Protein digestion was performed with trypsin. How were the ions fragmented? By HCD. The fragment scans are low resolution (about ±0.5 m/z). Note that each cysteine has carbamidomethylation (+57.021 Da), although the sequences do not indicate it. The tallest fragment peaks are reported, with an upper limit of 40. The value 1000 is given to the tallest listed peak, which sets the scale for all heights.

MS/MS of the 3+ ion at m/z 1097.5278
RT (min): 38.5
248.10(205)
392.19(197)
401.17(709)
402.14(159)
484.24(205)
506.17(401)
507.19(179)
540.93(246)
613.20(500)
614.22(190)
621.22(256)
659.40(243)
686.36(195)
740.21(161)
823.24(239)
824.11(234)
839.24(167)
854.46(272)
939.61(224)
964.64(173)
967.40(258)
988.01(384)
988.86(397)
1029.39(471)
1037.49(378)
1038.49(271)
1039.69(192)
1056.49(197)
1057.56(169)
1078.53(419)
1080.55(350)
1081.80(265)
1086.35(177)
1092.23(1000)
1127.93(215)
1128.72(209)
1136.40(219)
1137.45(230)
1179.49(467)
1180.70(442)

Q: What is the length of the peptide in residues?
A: It contains 29 residues.

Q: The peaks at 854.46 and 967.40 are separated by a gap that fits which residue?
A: For a gap of 112.94, the match is leucine or isoleucine (L/I), with residue mass 113.08.

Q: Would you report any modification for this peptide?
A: None to report.

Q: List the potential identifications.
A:
1. ERDPDIQIIVHPECSHEVVTLSDDNGSTK (firm)

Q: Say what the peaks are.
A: 248.10 -> y2, 392.19 -> y4, 401.17 -> b3, 402.14 -> b3 13C, 484.24 -> b8++, 506.17 -> y5, 507.19 -> y5 13C, 540.93 -> b9++, 613.20 -> b5, 614.22 -> b5 13C, 621.22 -> y6, 823.24 -> y8, 854.46 -> b7, 939.61 -> y17++, 967.40 -> b8, 988.01 -> y18++, 1037.49 -> y10, 1038.49 -> y10 13C, 1056.49 -> y19++, 1080.55 -> b9, 1127.93 -> b19++, 1136.40 -> y11, 1179.49 -> b10

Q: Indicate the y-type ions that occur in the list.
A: y2, y4, y5, y6, y8, y10, y11, y17, y18 and y19.